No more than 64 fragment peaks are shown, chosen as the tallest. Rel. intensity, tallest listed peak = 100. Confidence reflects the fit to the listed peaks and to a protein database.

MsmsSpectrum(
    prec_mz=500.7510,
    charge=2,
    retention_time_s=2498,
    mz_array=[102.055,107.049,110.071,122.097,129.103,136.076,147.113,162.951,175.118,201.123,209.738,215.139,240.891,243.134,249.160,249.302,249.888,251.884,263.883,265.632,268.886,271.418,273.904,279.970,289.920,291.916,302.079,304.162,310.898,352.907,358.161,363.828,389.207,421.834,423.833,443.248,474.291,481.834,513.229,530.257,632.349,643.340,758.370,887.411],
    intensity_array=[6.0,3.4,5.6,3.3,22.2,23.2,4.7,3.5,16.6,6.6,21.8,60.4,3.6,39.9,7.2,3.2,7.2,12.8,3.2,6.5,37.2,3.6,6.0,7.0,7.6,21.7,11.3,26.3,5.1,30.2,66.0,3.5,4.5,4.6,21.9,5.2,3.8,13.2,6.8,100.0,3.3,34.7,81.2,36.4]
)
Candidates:
1. IEDIPEER: 0.99
Modifications: none
Calculated mass: 999.4873 Da
Bonds covered: 6 of 7
Measured neutral mass: 999.487 Da
Fragment ions: E immonium (102.055), y1 (175.118), a2 (215.139), b2 (243.134), y4²⁺ (265.632), y2 (304.162), b3 (358.161), y4-NH3 (513.229), y4 (530.257), y5 (643.340), y6 (758.370), y7 (887.411)

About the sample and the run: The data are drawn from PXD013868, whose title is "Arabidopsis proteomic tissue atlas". The sample material stems from Arabidopsis thaliana. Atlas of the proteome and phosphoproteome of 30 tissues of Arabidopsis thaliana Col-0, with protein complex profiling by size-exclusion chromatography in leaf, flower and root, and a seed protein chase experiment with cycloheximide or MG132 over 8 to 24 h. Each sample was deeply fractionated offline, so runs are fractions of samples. Conditions of this sample: strain: Columbia-0; genotype: wild type. The digestion used trypsin. MS2 spectra: HCD, acquired on Q Exactive HF.